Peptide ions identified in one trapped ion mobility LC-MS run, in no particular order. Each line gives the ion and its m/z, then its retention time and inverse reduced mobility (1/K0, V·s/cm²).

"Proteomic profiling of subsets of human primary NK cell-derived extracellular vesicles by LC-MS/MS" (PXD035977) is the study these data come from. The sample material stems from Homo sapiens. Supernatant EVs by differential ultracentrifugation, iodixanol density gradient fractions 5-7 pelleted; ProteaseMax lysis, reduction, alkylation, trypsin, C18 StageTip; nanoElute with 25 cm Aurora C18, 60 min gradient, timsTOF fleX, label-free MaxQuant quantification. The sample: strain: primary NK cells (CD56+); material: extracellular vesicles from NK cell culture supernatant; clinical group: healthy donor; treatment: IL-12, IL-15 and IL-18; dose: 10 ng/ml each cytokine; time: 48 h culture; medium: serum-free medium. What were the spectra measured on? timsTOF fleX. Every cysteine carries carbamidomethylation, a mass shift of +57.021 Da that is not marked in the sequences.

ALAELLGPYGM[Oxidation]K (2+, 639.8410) RT 31.0 min; 1/K0 = 0.962
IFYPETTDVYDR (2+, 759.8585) RT 27.2 min; 1/K0 = 1.046
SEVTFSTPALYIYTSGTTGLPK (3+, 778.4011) RT 47.4 min; 1/K0 = 1.050
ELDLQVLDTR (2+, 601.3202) RT 32.4 min; 1/K0 = 0.913
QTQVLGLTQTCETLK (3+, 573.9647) RT 26.1 min; 1/K0 = 0.883
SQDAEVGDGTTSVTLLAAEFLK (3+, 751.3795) RT 55.2 min; 1/K0 = 0.994
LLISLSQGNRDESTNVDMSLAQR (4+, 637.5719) RT 32.0 min; 1/K0 = 0.890
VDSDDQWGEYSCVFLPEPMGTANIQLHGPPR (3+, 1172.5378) RT 47.8 min; 1/K0 = 1.097
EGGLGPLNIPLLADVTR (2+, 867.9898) RT 56.1 min; 1/K0 = 1.106
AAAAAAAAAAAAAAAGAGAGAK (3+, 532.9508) RT 26.3 min; 1/K0 = 0.923
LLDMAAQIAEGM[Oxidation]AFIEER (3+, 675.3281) RT 49.6 min; 1/K0 = 0.938
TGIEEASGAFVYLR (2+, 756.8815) RT 34.7 min; 1/K0 = 1.011
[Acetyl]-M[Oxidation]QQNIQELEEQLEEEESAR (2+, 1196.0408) RT 40.9 min; 1/K0 = 1.236
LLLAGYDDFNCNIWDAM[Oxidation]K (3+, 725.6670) RT 47.0 min; 1/K0 = 0.950
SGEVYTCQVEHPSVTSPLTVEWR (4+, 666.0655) RT 33.2 min; 1/K0 = 0.928
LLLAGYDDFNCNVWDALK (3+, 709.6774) RT 54.0 min; 1/K0 = 0.943
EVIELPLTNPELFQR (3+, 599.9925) RT 48.5 min; 1/K0 = 0.861
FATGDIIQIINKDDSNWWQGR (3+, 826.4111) RT 49.9 min; 1/K0 = 1.062
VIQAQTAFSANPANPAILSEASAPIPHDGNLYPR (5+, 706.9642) RT 41.8 min; 1/K0 = 1.048
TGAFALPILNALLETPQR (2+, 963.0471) RT 61.2 min; 1/K0 = 1.173
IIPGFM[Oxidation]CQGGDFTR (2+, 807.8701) RT 27.6 min; 1/K0 = 1.039
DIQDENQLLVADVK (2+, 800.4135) RT 31.3 min; 1/K0 = 1.062
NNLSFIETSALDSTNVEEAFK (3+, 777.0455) RT 47.5 min; 1/K0 = 1.035
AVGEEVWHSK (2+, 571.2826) RT 11.1 min; 1/K0 = 0.895
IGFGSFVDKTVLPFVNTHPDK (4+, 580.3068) RT 43.4 min; 1/K0 = 0.862
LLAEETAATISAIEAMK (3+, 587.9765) RT 47.9 min; 1/K0 = 0.904
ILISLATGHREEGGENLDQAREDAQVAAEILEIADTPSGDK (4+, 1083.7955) RT 49.2 min; 1/K0 = 1.099
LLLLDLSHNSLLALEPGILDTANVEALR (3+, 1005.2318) RT 60.6 min; 1/K0 = 1.116
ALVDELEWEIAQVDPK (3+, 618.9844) RT 55.1 min; 1/K0 = 0.890
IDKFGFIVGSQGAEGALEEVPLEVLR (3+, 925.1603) RT 54.7 min; 1/K0 = 1.016
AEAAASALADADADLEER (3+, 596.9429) RT 28.4 min; 1/K0 = 0.908
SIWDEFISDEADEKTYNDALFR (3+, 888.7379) RT 51.6 min; 1/K0 = 0.991
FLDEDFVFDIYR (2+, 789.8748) RT 53.5 min; 1/K0 = 1.054
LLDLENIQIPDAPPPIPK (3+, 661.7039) RT 50.9 min; 1/K0 = 0.938
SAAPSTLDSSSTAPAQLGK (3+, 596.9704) RT 18.8 min; 1/K0 = 0.935
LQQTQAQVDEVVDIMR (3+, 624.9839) RT 34.8 min; 1/K0 = 0.897
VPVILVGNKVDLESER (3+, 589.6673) RT 28.9 min; 1/K0 = 0.872
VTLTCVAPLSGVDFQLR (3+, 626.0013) RT 46.5 min; 1/K0 = 0.934
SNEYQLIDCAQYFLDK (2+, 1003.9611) RT 46.2 min; 1/K0 = 1.166
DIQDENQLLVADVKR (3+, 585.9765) RT 25.7 min; 1/K0 = 0.872
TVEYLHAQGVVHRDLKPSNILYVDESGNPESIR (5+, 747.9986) RT 32.5 min; 1/K0 = 0.986
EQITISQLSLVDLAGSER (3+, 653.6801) RT 46.0 min; 1/K0 = 0.939
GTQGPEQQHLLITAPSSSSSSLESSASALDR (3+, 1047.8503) RT 29.9 min; 1/K0 = 1.139